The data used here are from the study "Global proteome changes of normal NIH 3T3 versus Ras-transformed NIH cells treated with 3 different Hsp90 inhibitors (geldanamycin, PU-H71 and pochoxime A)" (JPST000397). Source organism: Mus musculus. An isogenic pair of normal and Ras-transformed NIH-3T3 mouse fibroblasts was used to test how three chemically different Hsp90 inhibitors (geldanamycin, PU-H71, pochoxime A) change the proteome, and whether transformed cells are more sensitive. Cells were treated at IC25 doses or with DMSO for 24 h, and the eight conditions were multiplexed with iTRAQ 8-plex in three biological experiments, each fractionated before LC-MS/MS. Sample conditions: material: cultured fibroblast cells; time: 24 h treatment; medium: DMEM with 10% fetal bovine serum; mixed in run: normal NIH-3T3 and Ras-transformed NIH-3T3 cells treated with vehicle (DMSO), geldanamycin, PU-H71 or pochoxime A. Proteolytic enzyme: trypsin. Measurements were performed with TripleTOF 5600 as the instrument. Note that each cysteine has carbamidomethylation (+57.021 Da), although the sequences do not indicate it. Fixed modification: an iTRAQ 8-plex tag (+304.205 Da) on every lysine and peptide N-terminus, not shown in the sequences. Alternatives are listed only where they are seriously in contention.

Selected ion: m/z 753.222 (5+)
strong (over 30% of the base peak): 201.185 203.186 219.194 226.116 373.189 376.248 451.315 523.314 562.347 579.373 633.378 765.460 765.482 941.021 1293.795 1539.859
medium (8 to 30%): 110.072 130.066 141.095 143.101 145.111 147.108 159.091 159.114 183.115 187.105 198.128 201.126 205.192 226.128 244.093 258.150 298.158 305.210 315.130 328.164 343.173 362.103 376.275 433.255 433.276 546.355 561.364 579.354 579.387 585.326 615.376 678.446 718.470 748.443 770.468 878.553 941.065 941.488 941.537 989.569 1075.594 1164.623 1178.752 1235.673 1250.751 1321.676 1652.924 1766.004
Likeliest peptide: AGLSLKDMDLIDVNEAFAPQFLSVQK [99%]
Modified residues: only the fixed ones
Elemental formula: C149[13C]21H277N40[15N]3O49S
Calculated mass: 3761.0842 Da
Cleavages seen: 16 of 25
Protein's organism: Mus musculus
Observed mass: 3761.074 Da
Fragment ions: 1539.859 -> b(9); 226.116 -> internal PQ; 451.315 -> y(1); 376.248 -> b(1); 1293.795 -> b(7); 765.482 -> y(4); 562.347 -> y(2)-NH3; 579.373 -> y(2); 941.021 -> b(12)++; 633.378 -> b(4); 433.276 -> b(2); 546.355 -> b(3); 244.093 -> internal NE; 1652.924 -> b(10); 305.210 -> intact tag; 1766.004 -> b(11); 615.376 -> b(4)-H2O; 1178.752 -> b(6); 941.537 -> y(14)++; 878.553 -> y(5); 315.130 -> internal NEA; 561.364 -> y(2)-H2O; 362.103 -> internal DMD; 678.446 -> y(3); 1250.751 -> y(8); 187.105 -> internal SV; 748.443 -> y(4)-NH3